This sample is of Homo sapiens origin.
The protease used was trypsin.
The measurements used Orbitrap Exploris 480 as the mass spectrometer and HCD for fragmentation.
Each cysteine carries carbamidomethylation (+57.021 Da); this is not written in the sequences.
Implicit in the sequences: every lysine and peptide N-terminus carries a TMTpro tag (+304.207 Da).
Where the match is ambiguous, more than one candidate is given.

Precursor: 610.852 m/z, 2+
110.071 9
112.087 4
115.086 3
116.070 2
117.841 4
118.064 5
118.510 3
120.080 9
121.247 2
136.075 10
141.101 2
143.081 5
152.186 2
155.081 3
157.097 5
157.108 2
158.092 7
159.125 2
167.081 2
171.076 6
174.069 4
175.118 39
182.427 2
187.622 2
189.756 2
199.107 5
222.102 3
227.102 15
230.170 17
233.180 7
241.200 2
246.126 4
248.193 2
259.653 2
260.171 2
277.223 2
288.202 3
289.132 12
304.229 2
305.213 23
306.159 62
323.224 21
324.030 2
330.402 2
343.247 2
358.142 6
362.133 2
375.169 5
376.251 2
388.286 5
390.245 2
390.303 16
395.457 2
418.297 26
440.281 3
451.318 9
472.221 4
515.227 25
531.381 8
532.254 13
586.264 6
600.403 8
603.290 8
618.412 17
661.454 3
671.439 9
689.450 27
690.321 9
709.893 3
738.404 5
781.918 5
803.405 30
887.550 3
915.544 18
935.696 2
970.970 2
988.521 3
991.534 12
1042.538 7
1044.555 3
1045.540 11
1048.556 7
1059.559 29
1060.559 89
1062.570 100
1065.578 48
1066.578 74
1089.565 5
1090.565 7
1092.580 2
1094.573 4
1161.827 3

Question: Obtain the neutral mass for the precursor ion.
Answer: Multiplying (m/z − 1.00728) by 2 gives a neutral mass of 1219.689 Da.

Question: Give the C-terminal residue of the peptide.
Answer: That is arginine (R).

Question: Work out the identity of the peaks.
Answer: 175.118 = y1 | 306.159 = y2 | 532.254 = y4 | 603.290 = y5 | 690.321 = y6 | 803.405 = y7 | 418.297 = b1 | 531.381 = b2 | 618.412 = b3 | 689.450 = b4 | 915.544 = b6 | 157.108 = y1-H2O | 158.092 = y1-NH3 | 289.132 = y2-NH3 | 515.227 = y4-NH3 | 586.264 = y5-NH3 | 600.403 = b3-H2O | 671.439 = b4-H2O | 390.303 = a1 | 661.454 = a4 | 887.550 = a6 | 358.142 = internal PEM | 112.087 = imm R-NH3 | 305.213 = whole tag

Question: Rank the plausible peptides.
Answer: IISAPEMR
Est. probability: 0.99

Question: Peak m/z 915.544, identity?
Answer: The peak at m/z 915.544 is b6: the first 6 residues (IISAPE), charge 1+.

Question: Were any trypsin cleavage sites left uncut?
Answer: There are none.

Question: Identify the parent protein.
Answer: Insulin-like growth factor-binding protein 5 (IGFBP5, P24593), residues 177 to 184.